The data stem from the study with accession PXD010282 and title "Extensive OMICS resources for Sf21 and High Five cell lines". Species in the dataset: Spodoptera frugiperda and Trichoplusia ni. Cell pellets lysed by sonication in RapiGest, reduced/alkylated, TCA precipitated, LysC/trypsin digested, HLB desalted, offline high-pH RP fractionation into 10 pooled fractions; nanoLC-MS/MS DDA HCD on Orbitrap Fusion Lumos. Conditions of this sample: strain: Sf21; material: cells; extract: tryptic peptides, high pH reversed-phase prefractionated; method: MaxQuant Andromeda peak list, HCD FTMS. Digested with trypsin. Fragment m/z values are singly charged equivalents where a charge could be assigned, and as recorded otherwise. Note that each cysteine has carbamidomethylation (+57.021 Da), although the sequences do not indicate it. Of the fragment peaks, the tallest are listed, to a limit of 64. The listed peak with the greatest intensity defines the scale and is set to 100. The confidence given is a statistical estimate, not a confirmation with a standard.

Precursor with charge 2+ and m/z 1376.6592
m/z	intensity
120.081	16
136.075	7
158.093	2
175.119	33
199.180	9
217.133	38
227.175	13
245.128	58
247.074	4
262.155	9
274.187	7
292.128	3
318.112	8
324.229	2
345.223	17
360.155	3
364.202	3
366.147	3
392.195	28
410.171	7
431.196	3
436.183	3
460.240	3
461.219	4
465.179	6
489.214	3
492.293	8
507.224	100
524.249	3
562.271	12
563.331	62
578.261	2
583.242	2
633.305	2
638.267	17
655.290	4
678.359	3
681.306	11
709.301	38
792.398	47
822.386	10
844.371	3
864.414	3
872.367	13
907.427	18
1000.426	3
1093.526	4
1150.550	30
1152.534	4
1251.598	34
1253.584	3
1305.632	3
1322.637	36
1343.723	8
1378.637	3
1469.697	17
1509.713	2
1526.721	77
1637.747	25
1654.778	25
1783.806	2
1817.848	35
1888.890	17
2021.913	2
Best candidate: ILPFFDMAYQGFATGSVDNDAFAVR
Reliability: near certain
Modifications: none
Molecular formula: C127H182N30O37S
Calculated mass: 2751.3003 Da
Precursor error: +1.3 ppm
Explained intensity: 87%
Bond coverage: 19 of 24
Measured neutral mass: 2751.304 Da
Residues the ladder does not order: F4-M7, S16-V17
Peak identities: 120.081 (imm F); 136.075 (imm Y); 158.093 (y1-NH3); 175.119 (y1); 199.180 (a2); 217.133 (internal PF-CO); 227.175 (b2); 245.128 (internal PF); 247.074 (internal DM); 274.187 (y2); 292.128 (internal YQ); 318.112 (internal DMA); 324.229 (b3); 345.223 (y3); 366.147 (internal MAY); 392.195 (internal PFF); 410.171 (internal FFD); 465.179 (internal FDMA); 492.293 (y4); 507.224 (internal PFFD); 563.331 (y5); 638.267 (internal PFFDM); 678.359 (y6); 709.301 (internal PFFDMA); 792.398 (y7); 907.427 (y8); 1093.526 (y10); 1150.550 (y11); 1251.598 (y12); 1322.637 (y13); 1469.697 (y14); 1509.713 (y15-NH3); 1526.721 (y15); 1637.747 (y16-NH3); 1654.778 (y16); 1817.848 (y17); 1888.890 (y18)